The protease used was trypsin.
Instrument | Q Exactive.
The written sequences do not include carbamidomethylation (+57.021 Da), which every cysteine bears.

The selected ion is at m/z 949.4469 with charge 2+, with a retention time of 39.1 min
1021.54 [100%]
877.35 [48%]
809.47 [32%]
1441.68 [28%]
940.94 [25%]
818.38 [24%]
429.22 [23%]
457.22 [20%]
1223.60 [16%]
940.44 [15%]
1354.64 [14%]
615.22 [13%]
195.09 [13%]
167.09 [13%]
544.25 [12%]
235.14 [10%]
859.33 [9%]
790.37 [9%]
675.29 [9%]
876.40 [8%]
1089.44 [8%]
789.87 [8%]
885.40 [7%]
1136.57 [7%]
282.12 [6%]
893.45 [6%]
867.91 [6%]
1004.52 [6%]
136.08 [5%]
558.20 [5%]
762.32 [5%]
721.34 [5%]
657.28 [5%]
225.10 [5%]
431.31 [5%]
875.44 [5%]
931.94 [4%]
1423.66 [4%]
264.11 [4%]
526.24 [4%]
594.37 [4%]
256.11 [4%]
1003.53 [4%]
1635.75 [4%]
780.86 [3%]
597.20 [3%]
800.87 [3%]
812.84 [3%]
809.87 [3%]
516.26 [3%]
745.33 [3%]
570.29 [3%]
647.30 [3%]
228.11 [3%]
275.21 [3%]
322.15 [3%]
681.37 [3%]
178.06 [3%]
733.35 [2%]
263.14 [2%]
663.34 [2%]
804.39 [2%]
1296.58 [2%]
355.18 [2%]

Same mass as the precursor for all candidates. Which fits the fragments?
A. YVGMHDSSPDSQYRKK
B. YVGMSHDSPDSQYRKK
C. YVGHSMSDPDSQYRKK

Select C (YVGHSMSDPDSQYRKK).

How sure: 0.99
Interpreted peaks:
1021.54,y8
877.35,b8
809.47,y6
1441.68,y12
940.94,prec-17(2+)
818.38,y14(2+)
429.22,a4
457.22,b4
1223.60,y10
940.44,prec-18(2+)
1354.64,y11
195.09,int. GH
167.09,int. GH-28
544.25,b5
235.14,a2
859.33,b8-18
790.37,y13(2+) isotope
675.29,b6
876.40,b15(2+)
1089.44,b10
789.87,y13(2+)
1136.57,y9
282.12,int. GHS
867.91,y15(2+)
1004.52,y8-17
136.08,imm. Y
762.32,b7
721.34,y12(2+)
657.28,b6-18
225.10,int. HS
431.31,y3
1423.66,y12-18
264.11,int. GHS-18
526.24,b5-18
594.37,y4
1003.53,y8-18
1635.75,y14
780.86,y13-18(2+)
809.87,y14-17(2+)
516.26,a5
647.30,a6
275.21,y2
263.14,b2